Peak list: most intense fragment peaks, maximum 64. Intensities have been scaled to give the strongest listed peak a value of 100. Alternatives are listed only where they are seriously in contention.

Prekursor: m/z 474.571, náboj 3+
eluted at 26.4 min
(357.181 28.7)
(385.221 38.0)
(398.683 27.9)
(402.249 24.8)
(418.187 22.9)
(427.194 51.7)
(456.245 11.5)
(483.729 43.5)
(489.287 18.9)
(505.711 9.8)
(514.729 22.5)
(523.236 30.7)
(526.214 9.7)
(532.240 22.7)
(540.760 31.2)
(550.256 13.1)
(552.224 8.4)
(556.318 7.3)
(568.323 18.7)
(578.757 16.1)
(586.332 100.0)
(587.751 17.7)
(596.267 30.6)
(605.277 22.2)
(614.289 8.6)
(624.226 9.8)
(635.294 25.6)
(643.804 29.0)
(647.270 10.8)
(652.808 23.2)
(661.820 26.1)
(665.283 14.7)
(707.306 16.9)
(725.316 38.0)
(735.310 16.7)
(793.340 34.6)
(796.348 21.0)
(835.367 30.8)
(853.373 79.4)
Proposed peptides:
* VLENLGADPSNIR plus an aluminium ion in place of three protons (+23.958 Da), site not determined - fairly confident
Precursor neutral mass: 1420.691 Da
Peak annotations: y5 (586.332), y8 (853.373), y8++ (427.194), y9++ (483.729), y3-NH3 (385.221), y6 (725.316), y10++ (540.760), y8-H2O (835.367), y11-H2O++ (596.267), y7++ (398.683), y12++ (661.820), y3 (402.249), y12-H2O++ (652.808), y8-H2O++ (418.187), y10-NH3++ (532.240), y11++ (605.277), y7 (796.348), y4 (489.287), y5-H2O (568.323), y6-H2O (707.306), b4 (456.245)

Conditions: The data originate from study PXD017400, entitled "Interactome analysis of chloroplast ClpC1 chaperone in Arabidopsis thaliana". The sample is from Arabidopsis thaliana. The sample: material: rosette leaf, StrepTactin affinity eluate. Proteins were proteolysed with trypsin. For these measurements the instrument was Q Exactive.